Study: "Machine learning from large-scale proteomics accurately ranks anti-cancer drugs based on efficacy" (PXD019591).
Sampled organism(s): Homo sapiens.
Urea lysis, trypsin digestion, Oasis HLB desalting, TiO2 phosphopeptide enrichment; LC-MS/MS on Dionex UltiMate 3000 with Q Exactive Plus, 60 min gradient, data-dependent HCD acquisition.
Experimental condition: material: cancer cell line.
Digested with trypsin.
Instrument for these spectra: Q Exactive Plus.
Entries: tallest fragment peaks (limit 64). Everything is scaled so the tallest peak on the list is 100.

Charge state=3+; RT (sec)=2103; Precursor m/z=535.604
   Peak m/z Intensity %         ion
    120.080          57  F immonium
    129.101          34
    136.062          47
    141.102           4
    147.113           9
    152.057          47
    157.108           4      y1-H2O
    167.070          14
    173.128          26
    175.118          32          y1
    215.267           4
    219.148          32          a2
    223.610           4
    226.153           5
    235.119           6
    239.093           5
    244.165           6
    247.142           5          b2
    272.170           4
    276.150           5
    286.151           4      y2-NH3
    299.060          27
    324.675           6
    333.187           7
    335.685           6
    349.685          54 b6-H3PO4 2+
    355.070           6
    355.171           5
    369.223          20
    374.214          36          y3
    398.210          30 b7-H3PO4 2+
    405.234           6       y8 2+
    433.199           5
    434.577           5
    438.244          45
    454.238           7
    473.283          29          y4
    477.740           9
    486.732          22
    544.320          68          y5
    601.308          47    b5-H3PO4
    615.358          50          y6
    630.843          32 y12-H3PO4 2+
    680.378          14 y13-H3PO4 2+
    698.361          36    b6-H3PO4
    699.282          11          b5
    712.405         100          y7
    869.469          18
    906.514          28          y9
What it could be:
1. FVDRT[Phospho]PPPAAVAQR, confident
Modifications: phosphorylation on T5; Formula: C68H110N21O22P; Backbone bonds with an ion: 9 of 13; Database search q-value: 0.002; Source protein: Tight junction-associated protein 1 (TJAP1, Q5JTD0); Residues: 418-431; Observed mass: 1603.790 Da; Order taken from the database: F1-V2, D3-T5, A12-Q13